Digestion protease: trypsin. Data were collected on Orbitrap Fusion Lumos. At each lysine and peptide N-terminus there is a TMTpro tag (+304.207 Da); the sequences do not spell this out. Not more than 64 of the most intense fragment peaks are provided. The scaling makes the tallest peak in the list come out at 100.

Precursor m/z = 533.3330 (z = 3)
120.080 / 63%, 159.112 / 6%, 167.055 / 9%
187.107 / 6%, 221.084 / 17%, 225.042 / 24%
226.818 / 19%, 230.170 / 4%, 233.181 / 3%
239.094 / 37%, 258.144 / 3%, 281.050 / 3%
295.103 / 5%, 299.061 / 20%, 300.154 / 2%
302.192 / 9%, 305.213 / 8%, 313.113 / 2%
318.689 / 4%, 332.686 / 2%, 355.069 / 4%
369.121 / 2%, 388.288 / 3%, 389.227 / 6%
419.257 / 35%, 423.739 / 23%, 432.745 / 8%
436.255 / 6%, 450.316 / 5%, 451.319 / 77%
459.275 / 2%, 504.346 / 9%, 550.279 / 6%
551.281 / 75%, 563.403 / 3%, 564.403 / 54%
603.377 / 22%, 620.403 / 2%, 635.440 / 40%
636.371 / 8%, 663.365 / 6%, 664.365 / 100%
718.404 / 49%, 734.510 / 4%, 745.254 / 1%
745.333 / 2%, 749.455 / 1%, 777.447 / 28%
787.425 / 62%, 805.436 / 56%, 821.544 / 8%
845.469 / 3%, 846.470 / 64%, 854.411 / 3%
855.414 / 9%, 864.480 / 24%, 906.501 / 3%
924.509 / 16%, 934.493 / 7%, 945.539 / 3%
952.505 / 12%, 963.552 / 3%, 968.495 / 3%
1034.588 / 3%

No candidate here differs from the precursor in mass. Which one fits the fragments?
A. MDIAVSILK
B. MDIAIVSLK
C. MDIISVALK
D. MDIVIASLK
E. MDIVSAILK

C, peptide MDIISVALK.

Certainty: confident, 99%
Matched peaks: 159.112 = SV-CO internal | 187.107 = SV internal | 258.144 = SVA internal | 305.213 = cleaved tag | 436.255 = b1 | 451.319 = y1 | 551.281 = b2 | 564.403 = y2 | 635.440 = y3 | 636.371 = a3 | 664.365 = b3 | 734.510 = y4 | 749.455 = a4 | 777.447 = b4 | 821.544 = y5 | 846.470 = b5-H2O | 864.480 = b5 | 945.539 = b6-H2O | 963.552 = b6 | 1034.588 = b7